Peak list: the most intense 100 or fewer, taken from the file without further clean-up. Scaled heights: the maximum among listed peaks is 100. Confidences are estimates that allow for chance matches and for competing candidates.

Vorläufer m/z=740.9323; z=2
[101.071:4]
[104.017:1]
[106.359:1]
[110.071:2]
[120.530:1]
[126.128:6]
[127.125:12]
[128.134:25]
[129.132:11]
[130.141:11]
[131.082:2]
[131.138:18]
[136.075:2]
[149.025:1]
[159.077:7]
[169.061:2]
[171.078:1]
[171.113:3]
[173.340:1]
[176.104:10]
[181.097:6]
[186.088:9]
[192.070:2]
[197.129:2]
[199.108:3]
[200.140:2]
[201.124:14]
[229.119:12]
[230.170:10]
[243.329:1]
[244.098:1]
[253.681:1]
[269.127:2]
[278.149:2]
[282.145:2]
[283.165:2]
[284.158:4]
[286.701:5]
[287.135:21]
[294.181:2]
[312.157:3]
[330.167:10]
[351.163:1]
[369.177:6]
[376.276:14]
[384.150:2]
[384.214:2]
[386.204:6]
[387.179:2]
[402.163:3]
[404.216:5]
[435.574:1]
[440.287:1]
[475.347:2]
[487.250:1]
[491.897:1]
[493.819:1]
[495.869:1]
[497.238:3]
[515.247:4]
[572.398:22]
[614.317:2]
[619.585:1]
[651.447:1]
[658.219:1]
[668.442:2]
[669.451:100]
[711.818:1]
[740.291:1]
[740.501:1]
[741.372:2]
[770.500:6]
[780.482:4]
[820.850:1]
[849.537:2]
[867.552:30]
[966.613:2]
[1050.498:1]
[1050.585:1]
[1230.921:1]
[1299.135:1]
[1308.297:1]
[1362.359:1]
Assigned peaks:
- 376.276: y1+ +K(tmt)
- 475.347: y2+ +V
- 572.398: y3+ +P
- 669.451: y4+ +P
- 770.500: y5+ +T
- 867.552: y6+ +P
- 966.613: y7+ +V
- 229.119: b2+ +DL
- 330.167: b3+ +T
- 515.247: b5+ +GQ
- 614.317: b6+ +V
- 849.537: y6-H2O+
- 312.157: b3-H2O+
- 369.177: b4-H2O+
- 497.238: b5-H2O+
- 201.124: a2+
- 487.250: a5+
- 131.082: int(TG-CO)
- 159.077: int(TG)
- 171.113: int(PT-CO)
- 181.097: int(PT-H2O)
- 186.088: int(GQ)
- 197.129: int(VP)
- 199.108: int(PT)
- 269.127: int(TGQ-H2O)
- 287.135: int(TGQ)
- 294.181: int(PPV)
- 386.204: int(TGQV)
- 101.071: Q immonium
- 230.170: cleaved tag
- 126.128: reporter ion
- 127.125: reporter ion
- 128.134: reporter ion
- 129.132: reporter ion
- 130.141: reporter ion
- 131.138: reporter ion
ID: DLTGQVPTPPVK(tmt) (99%)
Modified residues: a TMT 6/10/11-plex tag on K12 | Molecular formula: C64[13C]4H114N15[15N]O20 | Matched intensity: 82% | Cleavages seen: 9 of 11 | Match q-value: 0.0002 | Source protein: Microtubule-associated protein 1B (Map1b, P14873) | Location: 520-531 | Species: Mus musculus | Neutral mass: 1479.850 Da

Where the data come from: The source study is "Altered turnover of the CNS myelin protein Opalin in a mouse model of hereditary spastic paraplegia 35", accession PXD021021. The specimen is from Mus musculus. Sample details: material: brain myelin; mixed conditions: wild type and FA2H knockout at 6, 13 and 17 months. Digest: trypsin. Instrument of acquisition: LTQ Orbitrap Velos. Note that fragments of known charge are reported as if singly charged.